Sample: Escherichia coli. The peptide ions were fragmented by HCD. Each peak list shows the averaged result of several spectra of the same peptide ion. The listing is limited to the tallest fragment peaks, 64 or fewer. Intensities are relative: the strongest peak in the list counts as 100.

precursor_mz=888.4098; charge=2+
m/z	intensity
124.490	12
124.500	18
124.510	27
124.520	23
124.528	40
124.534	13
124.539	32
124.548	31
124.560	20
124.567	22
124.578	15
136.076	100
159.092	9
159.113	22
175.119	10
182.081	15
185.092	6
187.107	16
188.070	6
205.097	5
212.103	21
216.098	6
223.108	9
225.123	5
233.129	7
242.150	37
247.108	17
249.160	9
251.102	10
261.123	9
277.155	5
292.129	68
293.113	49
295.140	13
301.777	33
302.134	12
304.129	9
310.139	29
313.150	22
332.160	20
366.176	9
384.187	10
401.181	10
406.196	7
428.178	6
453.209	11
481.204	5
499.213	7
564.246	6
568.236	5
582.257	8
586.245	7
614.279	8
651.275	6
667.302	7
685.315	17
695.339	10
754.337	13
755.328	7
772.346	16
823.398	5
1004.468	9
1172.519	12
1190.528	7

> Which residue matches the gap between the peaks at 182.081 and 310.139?
Observed difference: 128.058. Matching residue: glutamine (Q). Residue mass: 128.059.

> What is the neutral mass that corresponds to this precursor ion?
First m/z − 1.00728, then × 2: 1774.805 Da.

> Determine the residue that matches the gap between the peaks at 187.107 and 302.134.
Subtraction gives 115.027, which matches the residue mass of aspartate (D) (115.027).

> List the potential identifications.
SVDPNTASPYASYLQY (confidence 99%)

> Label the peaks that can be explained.
136.076 = immonium Y | 159.113 = a2 | 182.081 = y1 | 187.107 = b2 | 292.129 = y2-H2O | 293.113 = y2-NH3 | 295.140 = internal PNT-H2O | 302.134 = b3 | 310.139 = y2 | 313.150 = internal PNT | 332.160 = internal PYA | 384.187 = internal PNTA | 406.196 = y3-NH3 | 428.178 = internal DPNT | 582.257 = internal PYASY | 614.279 = b6 | 667.302 = b7-H2O | 685.315 = b7 | 695.339 = internal PYASYL | 754.337 = b8-H2O | 755.328 = b8-H2O iso1 | 772.346 = b8 | 1004.468 = y8 | 1172.519 = b12-H2O | 1190.528 = b12

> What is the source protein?
Periplasmic oligopeptide-binding protein OppA (oppA, P23843), residues 126 to 141.